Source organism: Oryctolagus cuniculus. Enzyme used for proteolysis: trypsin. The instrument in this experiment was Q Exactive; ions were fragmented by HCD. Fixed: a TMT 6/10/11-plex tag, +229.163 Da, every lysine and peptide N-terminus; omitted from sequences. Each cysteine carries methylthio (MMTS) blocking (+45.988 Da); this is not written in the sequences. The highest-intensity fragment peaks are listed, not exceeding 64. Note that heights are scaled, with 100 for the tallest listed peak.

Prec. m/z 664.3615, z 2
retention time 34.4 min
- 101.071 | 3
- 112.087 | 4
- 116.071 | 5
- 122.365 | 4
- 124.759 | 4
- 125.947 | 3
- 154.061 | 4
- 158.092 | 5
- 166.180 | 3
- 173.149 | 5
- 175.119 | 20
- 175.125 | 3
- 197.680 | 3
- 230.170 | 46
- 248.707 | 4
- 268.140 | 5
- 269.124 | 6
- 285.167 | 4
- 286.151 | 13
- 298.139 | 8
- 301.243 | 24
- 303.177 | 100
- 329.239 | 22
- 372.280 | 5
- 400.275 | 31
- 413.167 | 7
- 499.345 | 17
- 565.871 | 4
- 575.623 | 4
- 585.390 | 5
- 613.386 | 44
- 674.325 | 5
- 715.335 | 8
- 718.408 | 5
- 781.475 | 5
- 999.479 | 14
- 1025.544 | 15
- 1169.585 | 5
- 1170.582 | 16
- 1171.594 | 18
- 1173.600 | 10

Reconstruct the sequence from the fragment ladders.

With a charge of 2+, the precursor at m/z 664.3615 amounts to 1326.708 Da as a neutral molecule.

y-ion ladder, read starting at the C-terminus, from H2O plus a proton (19.018):
y1 175.119: +156.101 = R
y2 303.177: +128.058 = Q
y? 715.335: +412.158 = a stretch that the mass alone does not identify
y? 999.479: +284.144 = a gap, perhaps F + H, or Q + R
Step from the final y ion to the whole peptide (MH+): 328.24 = V with the terminal +229.16

The b series goes from the N-terminus, and its starting value is a proton (1.007):
b1 329.239: +328.232 = V with the terminal +229.16
b2 400.275: +71.036 = A
b3 499.345: +99.070 = V
b4 613.386: +114.041 = N
b6 781.475: +168.089 = a gap, perhaps A + P
b8 1025.544: +244.069 = a gap, perhaps D + E, or M(+15.99) + P
From the end of the b ladder to the whole peptide (MH+, less water): 284.16 = a gap, perhaps Q + R

Result: VAVN[168.089 Da][244.069 Da]QR, incomplete where a mass is shown.

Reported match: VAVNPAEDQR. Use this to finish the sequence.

168.089 Da is PA, whose residues add up to 168.090.
244.069 Da is ED, whose residues add up to 244.070.
Calculated mass 1326.709 Da; observed 1326.708 Da.

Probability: 0.99
Explained peaks: 101.071 (Imm-Q), 112.087 (Imm-R-17), 158.092 (y1-17), 175.119 (y1), 230.170 (cleaved tag), 285.167 (y2-18), 286.151 (y2-17), 298.139 (PAE internal), 301.243 (a1), 303.177 (y2), 329.239 (b1), 372.280 (a2), 400.275 (b2), 413.167 (PAED internal), 499.345 (b3), 585.390 (a4), 613.386 (b4), 715.335 (y6), 781.475 (b6), 999.479 (y9), 1025.544 (b8)